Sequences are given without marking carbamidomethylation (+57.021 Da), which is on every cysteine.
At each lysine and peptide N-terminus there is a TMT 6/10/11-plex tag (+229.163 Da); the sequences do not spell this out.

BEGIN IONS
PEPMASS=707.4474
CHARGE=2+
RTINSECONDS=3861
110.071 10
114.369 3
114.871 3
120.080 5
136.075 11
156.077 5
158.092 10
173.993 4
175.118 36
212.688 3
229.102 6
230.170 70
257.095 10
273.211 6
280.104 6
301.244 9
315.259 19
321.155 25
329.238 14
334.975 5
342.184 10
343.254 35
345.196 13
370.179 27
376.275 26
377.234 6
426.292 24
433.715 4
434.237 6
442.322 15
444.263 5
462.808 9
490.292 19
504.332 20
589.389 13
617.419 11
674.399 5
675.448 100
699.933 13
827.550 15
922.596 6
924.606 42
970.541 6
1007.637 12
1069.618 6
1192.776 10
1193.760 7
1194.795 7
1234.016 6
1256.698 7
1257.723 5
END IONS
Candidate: LM(+15.99)PPLIQK (99%)
Mods: oxidation on M2; Molecular formula: C60[13C]8H118N12[15N]2O15S; Calculated mass: 1412.8831 Da; Mass error: -2.0 ppm; Explained intensity: 52%; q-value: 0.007; Measured neutral mass: 1412.880 Da
Interpreted peaks:
  230.170 whole tag
  315.259 a(1)
  343.254 b(1)
  376.275 y(1)
  426.292 b(2)-CH4SO
  462.808 y(6)++
  490.292 b(2)
  504.332 y(2)
  617.419 y(3)
  675.448 parent-CH4SO++
  827.550 y(5)
  924.606 y(6)

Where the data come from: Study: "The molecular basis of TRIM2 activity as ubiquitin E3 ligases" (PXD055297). Organisms in this study: Homo sapiens and Mus musculus. Conditions of this sample: method: TMT isobaric labelling, high pH reversed-phase fractionation, nanoLC-MS/MS DDA; fraction: fraction 7. Digested with trypsin. For these spectra the fragmentation method was HCD.